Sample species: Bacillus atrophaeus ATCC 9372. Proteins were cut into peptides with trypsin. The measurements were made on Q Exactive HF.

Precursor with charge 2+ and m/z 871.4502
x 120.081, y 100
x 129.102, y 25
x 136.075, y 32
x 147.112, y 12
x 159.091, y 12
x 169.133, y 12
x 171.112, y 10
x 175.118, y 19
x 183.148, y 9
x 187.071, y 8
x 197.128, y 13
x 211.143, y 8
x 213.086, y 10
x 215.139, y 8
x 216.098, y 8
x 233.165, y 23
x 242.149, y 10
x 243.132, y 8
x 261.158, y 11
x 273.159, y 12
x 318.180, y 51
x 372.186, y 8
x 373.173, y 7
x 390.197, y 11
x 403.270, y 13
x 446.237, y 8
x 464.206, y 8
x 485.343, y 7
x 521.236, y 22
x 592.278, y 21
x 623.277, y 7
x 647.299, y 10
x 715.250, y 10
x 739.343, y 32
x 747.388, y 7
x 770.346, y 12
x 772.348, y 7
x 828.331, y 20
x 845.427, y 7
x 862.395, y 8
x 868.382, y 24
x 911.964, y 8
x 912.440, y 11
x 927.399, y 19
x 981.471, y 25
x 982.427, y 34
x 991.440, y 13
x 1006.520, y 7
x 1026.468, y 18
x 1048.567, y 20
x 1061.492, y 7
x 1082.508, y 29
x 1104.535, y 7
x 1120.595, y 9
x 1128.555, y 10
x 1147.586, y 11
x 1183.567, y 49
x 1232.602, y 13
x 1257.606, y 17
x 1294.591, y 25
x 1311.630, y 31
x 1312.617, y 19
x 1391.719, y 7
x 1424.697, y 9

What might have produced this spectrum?
1. LGFIQTTLEFAMQDK | 90%

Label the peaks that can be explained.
{"147.112": "y(1)", "390.197": "y(3)", "521.236": "y(4)", "592.278": "y(5)", "739.343": "y(6)", "868.382": "y(7)", "981.471": "y(8)", "1082.508": "y(9)", "1183.567": "y(10)", "1311.630": "y(11)", "1424.697": "y(12)", "171.112": "b(2)", "318.180": "b(3)", "129.102": "y(1)-H2O", "372.186": "y(3)-H2O", "373.173": "y(3)-NH3", "1294.591": "y(11)-NH3", "647.299": "y(11)-H2O^2+", "197.128": "TL-H2O internal", "215.139": "TL internal", "233.165": "FI-CO internal", "242.149": "IQ internal", "243.132": "LE internal", "261.158": "FI internal", "446.237": "GFIQ internal", "120.081": "Imm-F"}

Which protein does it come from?
UTP--glucose-1-phosphate uridylyltransferase (BATR1942_15735, A0ABM5M1Q4), residues 259 to 273.